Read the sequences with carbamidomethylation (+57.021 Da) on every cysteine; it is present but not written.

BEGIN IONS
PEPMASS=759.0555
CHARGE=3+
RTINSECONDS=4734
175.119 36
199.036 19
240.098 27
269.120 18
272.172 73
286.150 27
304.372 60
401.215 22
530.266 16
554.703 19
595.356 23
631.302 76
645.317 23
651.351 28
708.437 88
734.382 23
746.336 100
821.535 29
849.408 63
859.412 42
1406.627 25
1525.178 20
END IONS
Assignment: ADKGLVLGLYEQEIDTEEPR
Conf.: 90%
Other candidates: none close
Chemical formula: C99H159N25O36 | Error: +2.9 ppm | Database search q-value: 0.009 | Source protein: Cytosol aminopeptidase (A0A1S4GWM4) | Observed mass: 2274.145 Da | Order taken from the database: A1-E13
Assigned peaks:
mz,ion
175.119,y1
272.172,y2
401.215,y3
530.266,y4
631.302,y5
746.336,y6
859.412,y7

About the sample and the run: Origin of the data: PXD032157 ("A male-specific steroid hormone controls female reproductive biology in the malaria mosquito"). Taxonomy: Anopheles gambiae str. PEST. Experimental condition: material: female atrium (lower reproductive tract); treatment: mated to unlabelled male; time: 24 hours post-mating; extract: pellet (insoluble fraction). Proteins were proteolysed with trypsin. Recorded with HCD fragmentation (instrument: Q Exactive HF).